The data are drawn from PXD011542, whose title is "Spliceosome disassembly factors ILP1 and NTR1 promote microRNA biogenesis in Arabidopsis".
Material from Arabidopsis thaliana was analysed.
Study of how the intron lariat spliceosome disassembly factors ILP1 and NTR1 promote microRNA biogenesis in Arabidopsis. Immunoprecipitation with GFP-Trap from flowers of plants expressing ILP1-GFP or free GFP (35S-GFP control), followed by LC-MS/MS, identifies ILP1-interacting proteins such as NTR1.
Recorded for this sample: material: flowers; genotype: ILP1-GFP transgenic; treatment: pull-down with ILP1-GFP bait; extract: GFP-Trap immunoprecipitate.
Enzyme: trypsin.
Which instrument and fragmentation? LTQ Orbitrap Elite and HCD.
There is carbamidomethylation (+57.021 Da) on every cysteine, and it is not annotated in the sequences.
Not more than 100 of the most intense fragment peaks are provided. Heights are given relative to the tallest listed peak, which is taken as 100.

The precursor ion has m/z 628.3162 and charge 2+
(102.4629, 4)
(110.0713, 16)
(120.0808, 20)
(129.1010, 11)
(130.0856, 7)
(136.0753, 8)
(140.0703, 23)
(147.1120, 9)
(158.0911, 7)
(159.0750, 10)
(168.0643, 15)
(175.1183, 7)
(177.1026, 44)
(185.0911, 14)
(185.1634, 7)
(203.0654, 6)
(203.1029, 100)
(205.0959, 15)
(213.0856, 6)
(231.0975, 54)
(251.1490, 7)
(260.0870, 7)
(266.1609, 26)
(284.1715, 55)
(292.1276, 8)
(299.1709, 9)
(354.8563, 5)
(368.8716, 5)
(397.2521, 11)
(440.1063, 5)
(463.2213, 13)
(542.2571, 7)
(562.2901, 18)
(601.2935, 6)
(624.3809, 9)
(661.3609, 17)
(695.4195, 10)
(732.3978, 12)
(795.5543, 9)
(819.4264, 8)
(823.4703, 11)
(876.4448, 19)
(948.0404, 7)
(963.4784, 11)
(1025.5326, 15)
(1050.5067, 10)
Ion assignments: y1 = 147.1120; y2 = 284.1715; y3 = 397.2521; y5 = 624.3809; y6 = 695.4195; y8 = 823.4703; y10 = 1025.5326; b2 = 231.0975; y1-H2O = 129.1010; y1-NH3 = 130.0856; y2-H2O = 266.1609; b2-H2O = 213.0856; a2 = 203.1029; SD internal = 203.0654; IH internal = 251.1490; SDG internal = 260.0870; ANL internal = 299.1709; Imm-H = 110.0713
Rank 1: TESDGAANLIHK - 0.99
Intensity explained: 52%; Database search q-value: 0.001; Order not shown by the fragments: T1-E2, S3-D4, G5-A6, N8-L9